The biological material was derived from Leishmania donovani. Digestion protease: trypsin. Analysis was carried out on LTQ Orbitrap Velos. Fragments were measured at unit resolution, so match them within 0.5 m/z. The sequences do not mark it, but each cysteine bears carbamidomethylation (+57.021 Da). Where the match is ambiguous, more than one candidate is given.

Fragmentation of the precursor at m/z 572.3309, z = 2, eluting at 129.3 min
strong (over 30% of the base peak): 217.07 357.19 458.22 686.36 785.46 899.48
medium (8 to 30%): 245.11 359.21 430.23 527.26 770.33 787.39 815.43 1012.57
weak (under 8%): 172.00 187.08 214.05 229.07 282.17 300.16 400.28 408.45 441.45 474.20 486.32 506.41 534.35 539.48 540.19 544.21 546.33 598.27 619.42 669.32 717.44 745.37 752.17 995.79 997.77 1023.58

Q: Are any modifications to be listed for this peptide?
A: No, none.

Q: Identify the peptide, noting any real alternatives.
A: MLNVDLTPIK (secure)

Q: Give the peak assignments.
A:
357.19	y3
686.36	y6
785.46	y7
899.48	y8
1012.57	y9
245.11	b2
359.21	b3
787.39	b7
770.33	b7-NH3
217.07	a2
430.23	a4
458.22	b4 or y4

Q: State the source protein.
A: aspartate--tRNA ligase (CGC21_35050, A0A3Q8IHQ2), residues 493 to 502 (shared; other genes: 1).

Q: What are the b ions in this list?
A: b2, b3 and b7.

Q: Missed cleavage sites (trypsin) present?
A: Missed sites: 0.